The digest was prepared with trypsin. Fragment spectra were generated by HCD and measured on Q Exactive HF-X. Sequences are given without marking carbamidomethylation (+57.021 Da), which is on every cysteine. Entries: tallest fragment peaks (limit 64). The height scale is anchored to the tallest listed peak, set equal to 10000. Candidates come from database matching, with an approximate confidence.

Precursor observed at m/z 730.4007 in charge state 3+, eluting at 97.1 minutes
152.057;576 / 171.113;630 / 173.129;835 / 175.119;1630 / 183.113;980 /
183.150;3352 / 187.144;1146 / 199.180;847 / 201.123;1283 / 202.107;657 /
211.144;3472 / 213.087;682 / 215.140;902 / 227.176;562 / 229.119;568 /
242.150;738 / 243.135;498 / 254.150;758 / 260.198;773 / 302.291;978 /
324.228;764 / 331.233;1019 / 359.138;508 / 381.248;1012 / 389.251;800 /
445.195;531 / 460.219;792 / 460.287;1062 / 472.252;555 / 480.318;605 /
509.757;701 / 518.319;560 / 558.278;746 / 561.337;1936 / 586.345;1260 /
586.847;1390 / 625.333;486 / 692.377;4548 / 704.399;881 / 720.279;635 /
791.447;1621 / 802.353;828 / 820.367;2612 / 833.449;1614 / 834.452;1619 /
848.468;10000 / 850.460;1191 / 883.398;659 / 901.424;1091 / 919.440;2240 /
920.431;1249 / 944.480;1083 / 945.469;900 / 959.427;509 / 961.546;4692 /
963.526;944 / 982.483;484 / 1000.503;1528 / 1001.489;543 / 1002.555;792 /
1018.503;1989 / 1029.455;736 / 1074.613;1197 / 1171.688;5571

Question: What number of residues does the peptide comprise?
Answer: The peptide has 22 residues.

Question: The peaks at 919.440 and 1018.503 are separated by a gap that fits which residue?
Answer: Spacing 99.063 -> valine (V), residue mass 99.068.

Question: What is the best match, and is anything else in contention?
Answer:
* VTATSTSGDVVPLLGVMTATLR - very high, 99%

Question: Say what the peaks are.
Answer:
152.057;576 unassigned / 171.113;630 internal-LG / 173.129;835 a2 / 175.119;1630 y1 / 183.113;980 b2-H2O /
183.150;3352 internal-PL-CO / 187.144;1146 internal-TL-CO / 199.180;847 internal-LL-CO / 201.123;1283 b2 / 202.107;657 unassigned /
211.144;3472 internal-PL / 213.087;682 unassigned / 215.140;902 internal-TL / 227.176;562 internal-LL / 229.119;568 unassigned /
242.150;738 unassigned / 243.135;498 unassigned / 254.150;758 b3-H2O / 260.198;773 unassigned / 302.291;978 unassigned /
324.228;764 internal-PLL / 331.233;1019 unassigned / 359.138;508 unassigned / 381.248;1012 internal-PLLG / 389.251;800 y3 /
445.195;531 unassigned / 460.219;792 unassigned / 460.287;1062 y4 / 472.252;555 unassigned / 480.318;605 internal-PLLGV /
509.757;701 unassigned / 518.319;560 unassigned / 558.278;746 unassigned / 561.337;1936 y5 / 586.345;1260 y11^2+ /
586.847;1390 y11^2+ 13C / 625.333;486 unassigned / 692.377;4548 y6 / 704.399;881 unassigned / 720.279;635 unassigned /
791.447;1621 y7 / 802.353;828 b9-H2O / 820.367;2612 b9 / 833.449;1614 unassigned / 834.452;1619 unassigned /
848.468;10000 y8 / 850.460;1191 unassigned / 883.398;659 unassigned / 901.424;1091 b10-H2O / 919.440;2240 b10 /
920.431;1249 unassigned / 944.480;1083 unassigned / 945.469;900 unassigned / 959.427;509 unassigned / 961.546;4692 y9 /
963.526;944 unassigned / 982.483;484 unassigned / 1000.503;1528 b11-H2O / 1001.489;543 unassigned / 1002.555;792 unassigned /
1018.503;1989 b11 / 1029.455;736 unassigned / 1074.613;1197 unassigned / 1171.688;5571 y11

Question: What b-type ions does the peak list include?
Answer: b2, b9, b10 and b11.

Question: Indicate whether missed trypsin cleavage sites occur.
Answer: Missed cleavages: none.